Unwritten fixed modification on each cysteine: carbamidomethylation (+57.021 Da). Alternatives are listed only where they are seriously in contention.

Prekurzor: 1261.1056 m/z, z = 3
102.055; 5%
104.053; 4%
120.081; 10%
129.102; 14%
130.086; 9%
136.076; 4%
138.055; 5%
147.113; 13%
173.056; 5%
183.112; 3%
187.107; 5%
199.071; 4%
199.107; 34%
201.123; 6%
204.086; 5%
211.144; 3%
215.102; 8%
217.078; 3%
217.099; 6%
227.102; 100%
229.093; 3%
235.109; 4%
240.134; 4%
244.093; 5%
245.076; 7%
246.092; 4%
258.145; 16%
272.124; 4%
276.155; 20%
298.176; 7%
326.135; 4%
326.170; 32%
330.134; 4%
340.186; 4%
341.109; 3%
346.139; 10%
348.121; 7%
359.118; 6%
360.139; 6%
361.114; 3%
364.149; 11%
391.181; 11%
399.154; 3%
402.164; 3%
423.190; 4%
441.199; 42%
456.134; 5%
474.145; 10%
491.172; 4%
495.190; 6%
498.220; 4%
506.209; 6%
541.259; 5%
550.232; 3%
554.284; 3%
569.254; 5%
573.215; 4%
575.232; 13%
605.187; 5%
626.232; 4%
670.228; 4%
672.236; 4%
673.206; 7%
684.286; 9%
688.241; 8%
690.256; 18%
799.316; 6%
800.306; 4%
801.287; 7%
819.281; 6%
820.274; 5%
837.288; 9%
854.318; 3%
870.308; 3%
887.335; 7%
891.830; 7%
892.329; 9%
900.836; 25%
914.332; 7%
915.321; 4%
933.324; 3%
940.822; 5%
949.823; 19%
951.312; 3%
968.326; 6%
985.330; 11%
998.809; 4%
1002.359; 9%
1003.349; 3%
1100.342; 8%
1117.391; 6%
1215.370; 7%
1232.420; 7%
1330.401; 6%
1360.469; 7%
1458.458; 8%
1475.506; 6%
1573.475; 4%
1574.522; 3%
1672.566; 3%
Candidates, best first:
- FSEMMNNMGGDEDVDLPEVDGADDDS(ph)QDS(ph)DDEK: 0.99
Mods: phosphorylation on S26 and phosphorylation on S29; Molecular formula: C142H215N37O74P2S3; Theoretical neutral mass: 3780.2835 Da; Precursor mass error: +3.0 ppm; Share of listed intensity explained: 46%; Backbone bonds with an ion: 11 of 32; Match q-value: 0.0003; Protein: Prostaglandin E synthase 3 (PTGES3, Q15185); Location: 123-155; Taxon: Homo sapiens; Order not fixed by the main ion series: F1-S2, M8-L16, P17-D28
Peaks accounted for: {"147.113": "y1", "276.155": "y2", "391.181": "y3", "506.209": "y4", "673.206": "y5", "998.809": "y17++", "235.109": "b2", "364.149": "b3", "495.190": "b4", "626.232": "b5", "854.318": "b7", "129.102": "y1-H2O", "130.086": "y1-NH3", "258.145": "y2-H2O", "575.232": "y5-H3PO4", "690.256": "y6-H3PO4", "1100.342": "y9-H3PO4", "1215.370": "y10-H3PO4", "1330.401": "y11-H3PO4", "1458.458": "y13-H3PO4", "1573.475": "y14-H3PO4", "949.823": "y17-H3PO4++", "217.099": "b2-H2O", "346.139": "b3-H2O", "837.288": "b7-NH3", "968.326": "b8-NH3", "244.093": "int DGA", "246.092": "int MGG", "272.124": "int VDG", "326.170": "int DLP", "340.186": "int LPE", "348.121": "int SEM", "359.118": "int GGDE", "361.114": "int MGGD", "441.199": "int PEVD", "491.172": "int MMNN", "498.220": "int PEVDG", "569.254": "int PEVDGA", "102.055": "imm(E)", "104.053": "imm(M)", "120.081": "imm(F)"}

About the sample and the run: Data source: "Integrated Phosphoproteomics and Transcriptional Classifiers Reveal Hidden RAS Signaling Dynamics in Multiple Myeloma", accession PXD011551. Sample species: Homo sapiens. Recorded for this sample: health: multiple myeloma; strain: AMO-1; extract: phosphopeptide enrichment (Fe3+-IMAC). Proteins were cut into peptides with trypsin. Precursors were fragmented using HCD; instrument: Q Exactive Plus.